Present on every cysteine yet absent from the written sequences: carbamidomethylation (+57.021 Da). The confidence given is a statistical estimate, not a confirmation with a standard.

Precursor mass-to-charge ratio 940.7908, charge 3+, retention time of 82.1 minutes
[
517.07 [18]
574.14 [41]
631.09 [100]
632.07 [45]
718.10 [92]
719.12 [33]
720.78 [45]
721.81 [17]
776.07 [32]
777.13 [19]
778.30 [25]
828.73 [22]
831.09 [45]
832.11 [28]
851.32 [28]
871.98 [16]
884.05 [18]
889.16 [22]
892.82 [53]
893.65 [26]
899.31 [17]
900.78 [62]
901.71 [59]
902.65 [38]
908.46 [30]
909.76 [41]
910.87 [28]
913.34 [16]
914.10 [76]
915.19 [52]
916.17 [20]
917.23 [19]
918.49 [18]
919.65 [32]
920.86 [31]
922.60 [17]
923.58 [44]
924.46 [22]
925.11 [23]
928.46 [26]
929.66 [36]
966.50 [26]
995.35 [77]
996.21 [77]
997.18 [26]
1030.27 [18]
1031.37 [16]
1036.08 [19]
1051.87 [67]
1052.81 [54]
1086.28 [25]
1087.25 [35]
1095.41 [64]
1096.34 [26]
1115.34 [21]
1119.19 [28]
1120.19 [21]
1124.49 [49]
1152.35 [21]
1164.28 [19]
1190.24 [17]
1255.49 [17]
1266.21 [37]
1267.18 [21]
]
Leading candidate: DSNLM(+15.99)AQLFQTDPELAQAISGGDLNR
Probability correct: 0.99
Molecular formula: C118H190N34O44S
Measured neutral mass: 2819.351 Da
Order not shown by the fragments: D1-A6, P13-A16, Q17-A18, D23-L24, N25-R26
Matched peaks: y4 517.07, y5 574.14, y6 631.09, y6 13C 632.07, y7 718.10, y7 13C 719.12, y14++ 720.78, b7 776.07, b7 13C 777.13, y15++ 778.30, y16++ 828.73, y8 831.09, y8 13C 832.11, b15-H2O++ 851.32, b8 889.16, y17++ 892.82, y18++ 966.50, b18++ 995.35, y10 1030.27, b19++ 1051.87, y20++ 1087.25, b20++ 1095.41, b21++ 1124.49, b22++ 1152.35, b10 1164.28, b24++ 1266.21

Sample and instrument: Protease for the digest: trypsin. Ion dissociation was performed by CID. Expect fragment mass errors of up to 0.5 m/z.